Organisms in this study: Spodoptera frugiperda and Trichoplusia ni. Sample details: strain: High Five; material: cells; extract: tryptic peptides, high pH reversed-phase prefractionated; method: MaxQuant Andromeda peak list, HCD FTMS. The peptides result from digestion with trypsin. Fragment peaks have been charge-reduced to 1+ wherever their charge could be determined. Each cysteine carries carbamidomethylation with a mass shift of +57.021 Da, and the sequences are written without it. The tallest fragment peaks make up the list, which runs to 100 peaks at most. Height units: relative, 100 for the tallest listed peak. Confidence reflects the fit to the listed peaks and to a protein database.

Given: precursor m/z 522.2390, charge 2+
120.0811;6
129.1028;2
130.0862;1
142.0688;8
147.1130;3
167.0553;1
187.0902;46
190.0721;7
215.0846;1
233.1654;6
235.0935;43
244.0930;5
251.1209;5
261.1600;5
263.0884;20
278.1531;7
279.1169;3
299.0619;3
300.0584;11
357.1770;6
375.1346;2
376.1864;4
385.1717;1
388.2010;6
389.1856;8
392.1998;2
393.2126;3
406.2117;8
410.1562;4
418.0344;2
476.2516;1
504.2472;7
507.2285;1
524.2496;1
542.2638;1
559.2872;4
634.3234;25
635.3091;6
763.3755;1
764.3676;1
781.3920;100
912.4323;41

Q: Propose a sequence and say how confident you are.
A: MMFLDQMK
Chance of being right: 99%

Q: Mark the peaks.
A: 120.0811 = Imm-F; 129.1028 = y1-H2O+; 130.0862 = y1-NH3+; 147.1130 = y1+; 233.1654 = int. FL-CO; 235.0935 = a2+; 244.0930 = int. DQ; 251.1209 = int. MF-CO; 261.1600 = int. FL; 263.0884 = b2+; 278.1531 = y2+; 279.1169 = int. MF; 357.1770 = int. LDQ; 375.1346 = int. DQM; 376.1864 = int. FLD; 388.2010 = y3-H2O+; 389.1856 = y3-NH3+; 392.1998 = int. MFL; 406.2117 = y3+; 410.1562 = b3+; 504.2472 = int. FLDQ; 507.2285 = int. MFLD; 634.3234 = y5+; 763.3755 = y6-H2O+; 764.3676 = y6-NH3+; 781.3920 = y6+; 912.4323 = y7+